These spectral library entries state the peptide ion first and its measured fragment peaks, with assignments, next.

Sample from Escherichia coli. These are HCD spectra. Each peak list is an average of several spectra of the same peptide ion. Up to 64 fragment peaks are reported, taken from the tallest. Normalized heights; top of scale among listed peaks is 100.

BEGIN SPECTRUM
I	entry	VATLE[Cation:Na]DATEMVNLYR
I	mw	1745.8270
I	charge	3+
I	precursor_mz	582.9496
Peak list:
101.072 -> 3
102.055 -> 4 immonium E
104.053 -> 8 immonium M
110.072 -> 3
120.081 -> 6
129.102 -> 4
136.076 -> 7 immonium Y
143.118 -> 48 a2
157.134 -> 3
158.092 -> 4 y1-NH3
159.092 -> 3
169.134 -> 3
171.113 -> 35 b2
173.092 -> 4 AT internal
175.119 -> 30 y1
187.144 -> 21 TL-CO internal
197.129 -> 4 TL-H2O internal
199.181 -> 12
200.140 -> 5 NL-CO internal
215.139 -> 8 TL internal
216.098 -> 5
227.176 -> 16
228.134 -> 6 NL internal
254.150 -> 6 b3-H2O
268.165 -> 3
272.160 -> 7 b3
302.563 -> 6
321.156 -> 4 y2-NH3
326.704 -> 3
338.183 -> 7 y2
341.218 -> 4
366.178 -> 3
384.187 -> 4
424.255 -> 3
442.265 -> 4
451.266 -> 8 y3
481.189 -> 5 TLE[Cation:Na]D internal
498.231 -> 4
525.763 -> 6
555.350 -> 6
559.768 -> 16
565.309 -> 25 y4
576.275 -> 4
611.314 -> 4
617.280 -> 25
664.378 -> 13 y5
672.796 -> 4 y11-H2O++
681.801 -> 44 y11++
738.343 -> 38 y12++
766.855 -> 12
779.861 -> 6 y13-H2O++
782.315 -> 4
788.867 -> 100 y13++
793.858 -> 6
795.420 -> 10 y6
815.382 -> 14 y14-H2O++
815.881 -> 16 y14-H2O++ iso1
824.386 -> 64 y14++
924.445 -> 5
934.409 -> 6 b9-H2O
952.424 -> 14 b9
1055.470 -> 4 a10
1083.468 -> 5 b10
1096.542 -> 8 y9
END SPECTRUM
Confidence: secure

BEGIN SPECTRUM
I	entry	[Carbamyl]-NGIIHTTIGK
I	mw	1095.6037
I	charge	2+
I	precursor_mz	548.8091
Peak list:
110.072 -> 58 immonium H
115.051 -> 14
120.081 -> 23
127.087 -> 11
129.103 -> 56 y1-H2O
130.087 -> 23 y1-NH3
136.076 -> 32
147.113 -> 34 y1
158.057 -> 14 b1
172.072 -> 26
175.090 -> 12
175.120 -> 31
181.072 -> 12
185.129 -> 11
185.165 -> 42
186.124 -> 18 y2-H2O
199.181 -> 10
204.135 -> 53 y2
207.113 -> 15
213.161 -> 27
215.078 -> 60 b2
215.139 -> 10
223.155 -> 9
231.124 -> 17
251.151 -> 15
282.157 -> 14
283.141 -> 35
285.157 -> 18
300.168 -> 11 a3
311.135 -> 13 b3-NH3
317.219 -> 11 y3
328.163 -> 22 b3
328.691 -> 15 y6++
382.614 -> 13
385.233 -> 13 y7++
399.639 -> 16
401.214 -> 13
404.631 -> 32
418.267 -> 14 y4
435.236 -> 12
445.143 -> 48
450.135 -> 100
459.140 -> 19
467.654 -> 10
468.146 -> 27
470.287 -> 11 y9++
502.657 -> 28
504.277 -> 12
519.315 -> 32 y5
527.306 -> 17
540.294 -> 14 p-NH3++
573.313 -> 11
578.138 -> 12
623.350 -> 11
638.363 -> 12 y6-H2O
656.374 -> 50 y6
668.343 -> 16
755.367 -> 14
768.387 -> 11
769.388 -> 23
769.458 -> 46 y7
791.423 -> 19
803.451 -> 12
882.471 -> 21
END SPECTRUM
Confidence: secure

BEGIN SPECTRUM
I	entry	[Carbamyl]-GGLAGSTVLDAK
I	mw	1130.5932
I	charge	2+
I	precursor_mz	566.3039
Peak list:
101.072 -> 13
110.072 -> 11
120.081 -> 20
129.102 -> 24 y1-H2O
130.087 -> 6 y1-NH3
136.076 -> 50
143.118 -> 12 GL-CO internal
145.097 -> 7
147.113 -> 13 y1
158.056 -> 15 b2
158.092 -> 6
169.133 -> 7
171.113 -> 10 GL internal
173.128 -> 27
175.119 -> 28
177.102 -> 6
185.128 -> 5 LA internal
197.128 -> 10
199.181 -> 7
200.103 -> 8
200.139 -> 8 y2-H2O
201.124 -> 11 y2-NH3
218.150 -> 23 y2
227.103 -> 8
228.134 -> 9
243.145 -> 52 a3
249.160 -> 6
252.109 -> 9
271.140 -> 86 b3
271.176 -> 9
283.140 -> 6
288.203 -> 22
302.563 -> 8
302.580 -> 8
322.174 -> 15
327.166 -> 7
333.176 -> 25 y3
342.177 -> 18 b4
345.177 -> 6 GSTV internal
356.145 -> 10
380.194 -> 8
387.198 -> 8
388.687 -> 6
398.203 -> 7
399.199 -> 6 b5
417.245 -> 9
446.260 -> 20 y4
447.708 -> 6
494.236 -> 17
545.329 -> 8 y5
546.287 -> 9
626.313 -> 11
643.340 -> 100
646.376 -> 10 y6
648.308 -> 5
733.407 -> 13 y7
735.424 -> 5
772.419 -> 7 y8-H2O
776.366 -> 17
790.429 -> 65 y8
843.448 -> 7 y9-H2O
861.466 -> 60 y9
919.485 -> 7
939.429 -> 14
END SPECTRUM
Confidence: secure

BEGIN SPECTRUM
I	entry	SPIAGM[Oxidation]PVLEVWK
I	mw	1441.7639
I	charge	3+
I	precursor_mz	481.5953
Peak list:
147.113 -> 10 y1
157.097 -> 49 a2
157.133 -> 5 IA-CO internal
159.092 -> 9 immonium W
169.134 -> 4 PV-CO internal
175.119 -> 4
183.149 -> 27 PI-CO internal
185.092 -> 65 b2
185.129 -> 7 IA internal
197.129 -> 6 PV internal
211.144 -> 15 PI internal
238.119 -> 4
242.150 -> 11 IAG internal
242.186 -> 4
268.166 -> 3
280.165 -> 25 b3-H2O
282.181 -> 11 PIA internal
297.192 -> 4
298.176 -> 51 b3
310.212 -> 9 PVL internal
333.192 -> 23 y2
336.191 -> 3
339.203 -> 6 PIAG internal
341.219 -> 10 a4
351.203 -> 5 b4-H2O
369.213 -> 33 b4
394.246 -> 4
398.239 -> 5 a5
407.229 -> 5
408.225 -> 8 b5-H2O
426.234 -> 23 b5
432.261 -> 17 y3
435.758 -> 4 y7++
439.255 -> 21 PVLE internal
470.248 -> 4
510.328 -> 3
529.279 -> 7 y9-NH3++
538.325 -> 21 PVLEV internal
539.263 -> 6
557.275 -> 13
561.304 -> 14 y4
570.302 -> 3
627.318 -> 7
669.362 -> 3 y12-H2O++
670.373 -> 8
674.389 -> 13 y5
698.355 -> 6
705.377 -> 3
713.892 -> 5
714.413 -> 18
724.403 -> 8 PVLEVW internal
726.384 -> 10
797.421 -> 8
822.357 -> 3
870.509 -> 100 y7
912.465 -> 5
937.389 -> 4
975.472 -> 4
983.503 -> 5
995.529 -> 4
1001.546 -> 14
1058.572 -> 65
1129.608 -> 75
1242.695 -> 19
END SPECTRUM
Confidence: secure

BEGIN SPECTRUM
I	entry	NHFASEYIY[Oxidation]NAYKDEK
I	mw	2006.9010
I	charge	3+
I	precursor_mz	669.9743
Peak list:
147.113 -> 34 y1
152.071 -> 35
157.133 -> 31
159.077 -> 18
175.119 -> 37
177.102 -> 20
185.128 -> 27
187.071 -> 26
201.123 -> 37
204.135 -> 17
217.083 -> 14
235.082 -> 40 b2-NH3
235.108 -> 15
242.137 -> 34
248.160 -> 15
252.109 -> 57 b2
258.145 -> 35 y2-H2O
270.108 -> 15 ASE-H2O internal
276.156 -> 26 y2
288.121 -> 13 ASE internal
300.155 -> 90
349.152 -> 14 NAY internal
385.246 -> 18
390.198 -> 13
391.183 -> 19 y3
399.177 -> 22 b3
470.214 -> 18 b4
506.259 -> 23
519.276 -> 16 y4
542.287 -> 26
578.299 -> 15
592.280 -> 16
605.327 -> 13
620.797 -> 27
661.817 -> 16 y10++
668.279 -> 20 b6-H2O
682.336 -> 19 y5
686.289 -> 44 b6
692.338 -> 26
706.373 -> 37
747.348 -> 16
753.381 -> 23 y6
763.377 -> 64
770.390 -> 17
819.464 -> 23
820.435 -> 34
849.352 -> 42 b7
865.342 -> 25
867.420 -> 33 y7
894.425 -> 22
926.440 -> 100
933.491 -> 19
948.497 -> 14
962.431 -> 16 b8
981.452 -> 43
1013.493 -> 16
1030.479 -> 27
1035.532 -> 15
1039.522 -> 19
1046.476 -> 34 y8
1052.491 -> 14
1097.545 -> 14
1154.551 -> 42
1225.588 -> 20
END SPECTRUM
Confidence: secure